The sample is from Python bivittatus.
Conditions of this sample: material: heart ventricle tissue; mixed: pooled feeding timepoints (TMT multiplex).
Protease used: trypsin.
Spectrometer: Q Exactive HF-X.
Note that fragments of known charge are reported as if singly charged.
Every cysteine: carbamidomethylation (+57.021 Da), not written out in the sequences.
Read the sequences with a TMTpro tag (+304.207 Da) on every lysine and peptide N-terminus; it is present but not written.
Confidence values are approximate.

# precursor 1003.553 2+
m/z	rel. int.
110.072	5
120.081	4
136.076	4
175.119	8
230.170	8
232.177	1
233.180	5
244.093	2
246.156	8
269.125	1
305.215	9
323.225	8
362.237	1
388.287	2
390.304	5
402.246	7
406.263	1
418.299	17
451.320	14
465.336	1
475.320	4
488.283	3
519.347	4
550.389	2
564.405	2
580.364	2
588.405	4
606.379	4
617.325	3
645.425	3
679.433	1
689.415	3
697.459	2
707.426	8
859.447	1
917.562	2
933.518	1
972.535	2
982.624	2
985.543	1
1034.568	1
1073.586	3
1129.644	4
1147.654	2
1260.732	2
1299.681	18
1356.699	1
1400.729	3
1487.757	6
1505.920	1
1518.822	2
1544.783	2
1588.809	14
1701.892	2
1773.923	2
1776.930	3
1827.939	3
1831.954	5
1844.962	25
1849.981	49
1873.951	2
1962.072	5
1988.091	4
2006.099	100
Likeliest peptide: LTSTPETLLEEIEAR (high, 99%)
Molecular formula: C81[13C]7H149N19[15N]2O31
Calculated monoisotopic mass: 2005.0904 Da
Bond coverage: 12 of 14
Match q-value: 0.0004
Protein's organism: Python bivittatus
Observed mass: 2005.091 Da
Stretches of unproven order: P5-E6, I12-E13
Peak labels: 175.119 -> y1 | 246.156 -> y2 | 305.215 -> cleaved tag | 390.304 -> a1 | 418.299 -> b1 | 488.283 -> y4 | 519.347 -> b2 | 606.379 -> b3 | 617.325 -> y5 | 679.433 -> a4 | 689.415 -> b4-H2O | 707.426 -> b4 | 859.447 -> y7 | 933.518 -> b6 | 972.535 -> y8 | 1034.568 -> b7 | 1073.586 -> y9 | 1129.644 -> b8-H2O | 1147.654 -> b8 | 1260.732 -> b9 | 1299.681 -> y11 | 1400.729 -> y12 | 1487.757 -> y13 | 1518.822 -> b11 | 1588.809 -> y14 | 2006.099 -> p